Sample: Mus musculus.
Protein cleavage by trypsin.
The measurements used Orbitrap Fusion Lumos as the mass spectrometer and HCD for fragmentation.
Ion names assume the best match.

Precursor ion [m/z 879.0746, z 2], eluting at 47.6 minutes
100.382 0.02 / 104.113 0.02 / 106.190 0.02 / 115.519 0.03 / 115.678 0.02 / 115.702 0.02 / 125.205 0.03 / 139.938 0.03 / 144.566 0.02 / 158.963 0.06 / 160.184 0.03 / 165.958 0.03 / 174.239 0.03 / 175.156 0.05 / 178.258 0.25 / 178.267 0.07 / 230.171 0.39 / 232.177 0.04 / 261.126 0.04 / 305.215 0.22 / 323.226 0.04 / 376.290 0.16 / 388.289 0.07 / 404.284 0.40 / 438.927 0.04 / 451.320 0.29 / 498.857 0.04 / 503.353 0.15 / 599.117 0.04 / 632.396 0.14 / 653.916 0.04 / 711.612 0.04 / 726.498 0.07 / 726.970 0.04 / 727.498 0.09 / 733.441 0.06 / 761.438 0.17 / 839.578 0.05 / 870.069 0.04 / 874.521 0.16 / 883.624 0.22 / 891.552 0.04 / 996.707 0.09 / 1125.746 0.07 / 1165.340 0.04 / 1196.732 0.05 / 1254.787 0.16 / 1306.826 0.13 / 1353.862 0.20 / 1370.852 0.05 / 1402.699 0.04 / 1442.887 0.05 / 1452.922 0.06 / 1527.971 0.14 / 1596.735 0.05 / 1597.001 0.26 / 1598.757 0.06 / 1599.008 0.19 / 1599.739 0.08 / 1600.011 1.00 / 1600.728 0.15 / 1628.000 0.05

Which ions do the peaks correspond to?
y1 +K(+304.21) 451.320
y2 +K(+304.21) 883.624
y3 +I 996.707
y4 +E 1125.746
y5 +E 1254.787
y6 +V 1353.862
b1 +(+304.21)-V 404.284
b2 +V 503.353
b3 +E 632.396
b4 +E 761.438
b5 +I 874.521
b6 +K(+304.21) 1306.826
b6++ 653.916
a1 376.290
a4 733.441
precursor-H2O++ 870.069
tag ion 305.215

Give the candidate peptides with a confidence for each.
(+304.21)-VVEEIK(+304.21)K(+304.21)
Assignment confidence: 98%
Runners-up: none

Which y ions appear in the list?
y1, y2, y3, y4, y5 and y6.

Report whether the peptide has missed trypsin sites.
1 missed: after K6.

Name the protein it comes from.
Mitochondrial 10-formyltetrahydrofolate dehydrogenase (Aldh1l2, Q8K009), residues 748 to 754; it is shared, with other genes numbering 1.